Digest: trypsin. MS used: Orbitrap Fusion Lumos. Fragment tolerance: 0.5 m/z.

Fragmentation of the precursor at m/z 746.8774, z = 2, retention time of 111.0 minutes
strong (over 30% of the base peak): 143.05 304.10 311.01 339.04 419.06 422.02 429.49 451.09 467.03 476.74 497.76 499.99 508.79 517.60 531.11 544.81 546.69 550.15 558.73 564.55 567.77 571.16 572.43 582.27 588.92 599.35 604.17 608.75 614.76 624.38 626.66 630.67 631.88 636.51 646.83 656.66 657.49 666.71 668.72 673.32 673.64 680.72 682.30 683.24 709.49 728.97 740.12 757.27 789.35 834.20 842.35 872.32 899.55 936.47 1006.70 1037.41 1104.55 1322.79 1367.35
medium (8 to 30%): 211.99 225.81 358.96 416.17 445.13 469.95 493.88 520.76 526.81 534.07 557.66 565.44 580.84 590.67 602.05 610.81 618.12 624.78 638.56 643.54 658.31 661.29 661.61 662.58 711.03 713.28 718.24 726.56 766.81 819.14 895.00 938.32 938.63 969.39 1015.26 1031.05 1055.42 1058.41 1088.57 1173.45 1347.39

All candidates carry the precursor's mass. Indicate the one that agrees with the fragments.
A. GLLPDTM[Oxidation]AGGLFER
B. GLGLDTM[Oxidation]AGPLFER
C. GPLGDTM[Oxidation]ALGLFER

The answer is GLGLDTM[Oxidation]AGPLFER, option B. Matches among the b and y ions: 7 for A, 11 for B and 7 for C.

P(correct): 99%
Peaks accounted for:
* 143.05 = a2
* 304.10 = y2
* 451.09 = y3
* 661.29 = y5
* 718.24 = y6
* 789.35 = y7
* 936.47 = y8
* 1037.41 = y9
* 1322.79 = y12